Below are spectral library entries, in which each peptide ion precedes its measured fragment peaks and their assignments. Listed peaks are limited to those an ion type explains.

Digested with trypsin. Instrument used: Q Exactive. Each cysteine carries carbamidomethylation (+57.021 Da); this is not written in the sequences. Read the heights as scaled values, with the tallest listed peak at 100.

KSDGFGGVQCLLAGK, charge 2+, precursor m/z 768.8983
101.072 ... 7 (immonium Q)
101.108 ... 7 (a1)
120.081 ... 11 (immonium F)
129.066 ... 6 (int. AG)
129.103 ... 100 (y1-H2O)
130.087 ... 20 (y1-NH3)
133.043 ... 15 (immonium C(cam))
147.113 ... 27 (y1)
186.124 ... 18 (y2-H2O)
187.108 ... 2 (y2-NH3)
198.124 ... 4 (b2-H2O)
199.108 ... 3 (b2-NH3)
204.135 ... 51 (y2)
216.135 ... 4 (b2)
227.176 ... 2 (int. LL)
228.134 ... 3 (int. VQ)
246.127 ... 3 (int. CL-CO)
274.121 ... 7 (int. CL)
275.172 ... 53 (y3)
285.156 ... 3 (int. GVQ)
331.160 ... 5 (b3)
387.206 ... 5 (int. CLL)
388.256 ... 17 (y4)
402.182 ... 3 (int. QCL)
501.343 ... 2 (y5)
507.258 ... 5 (a5)
517.246 ... 2 (b5-H2O)
535.249 ... 8 (b5)
592.275 ... 3 (b6)
649.293 ... 9 (b7)
661.373 ... 3 (y6)
720.364 ... 4 (a8)
731.347 ... 2 (b8-NH3)
748.359 ... 14 (b8)
772.410 ... 4 (y7-NH3)
876.415 ... 16 (b9)
1002.530 ... 15 (y10)
1036.448 ... 30 (b10)
1149.536 ... 21 (b11)
1408.673 ... 6 (y14)
Estimated probability: 0.99

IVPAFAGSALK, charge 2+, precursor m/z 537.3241
120.081 ... 22 (immonium F)
129.103 ... 31 (y1-H2O)
130.087 ... 25 (y1-NH3)
141.103 ... 99 (int. PA-CO)
147.113 ... 33 (y1)
169.098 ... 92 (int. PA)
185.165 ... 100 (a2)
191.118 ... 9 (int. AF-CO)
198.088 ... 11 (int. AGS-H2O)
213.160 ... 15 (b2)
216.098 ... 4 (int. AGS)
219.113 ... 12 (int. AF)
242.186 ... 3 (y2-H2O)
260.197 ... 21 (y2)
276.135 ... 3 (int. FAG)
287.135 ... 7 (int. AGSA)
316.166 ... 31 (int. PAF)
329.184 ... 4 (int. GSAL)
331.234 ... 15 (y3)
387.204 ... 16 (int. PAFA)
418.266 ... 7 (y4)
475.292 ... 34 (y5)
531.257 ... 8 (int. PAFAGS)
546.325 ... 45 (y6)
693.396 ... 98 (y7)
764.432 ... 67 (y8)
861.483 ... 67 (y9)
Estimated probability: 0.99

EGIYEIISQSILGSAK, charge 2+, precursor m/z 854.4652
101.071 ... 13 (immonium Q)
102.056 ... 11 (a1)
129.103 ... 32 (y1-H2O)
130.086 ... 5 (y1-NH3)
136.076 ... 100 (immonium Y)
147.113 ... 5 (y1)
169.061 ... 12 (b2-H2O)
187.072 ... 38 (b2)
201.124 ... 15 (y2-NH3)
216.098 ... 9 (int. SQ)
218.151 ... 7 (y2)
265.119 ... 7 (int. YE-CO)
272.162 ... 7 (a3)
293.114 ... 61 (int. YE)
300.155 ... 27 (b3)
305.182 ... 8 (y3)
362.204 ... 41 (y4)
406.196 ... 20 (int. IYE)
445.208 ... 6 (b4-H2O)
475.290 ... 33 (y5)
574.249 ... 6 (b5-H2O)
588.375 ... 4 (y6)
675.402 ... 18 (y7)
872.476 ... 6 (y9-H2O)
890.501 ... 46 (y9)
1003.574 ... 40 (y10)
1116.668 ... 7 (y11)
Estimated probability: 0.99

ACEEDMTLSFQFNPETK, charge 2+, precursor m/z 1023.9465
102.055 ... 14 (immonium E)
120.082 ... 24 (immonium F)
129.103 ... 23 (y1-H2O)
147.113 ... 20 (y1)
204.080 ... 15 (a2)
232.075 ... 56 (b2)
248.161 ... 56 (y2)
361.118 ... 13 (b3)
474.259 ... 100 (y4)
735.363 ... 20 (y6)
1097.528 ... 19 (y9)
Estimated probability: 0.99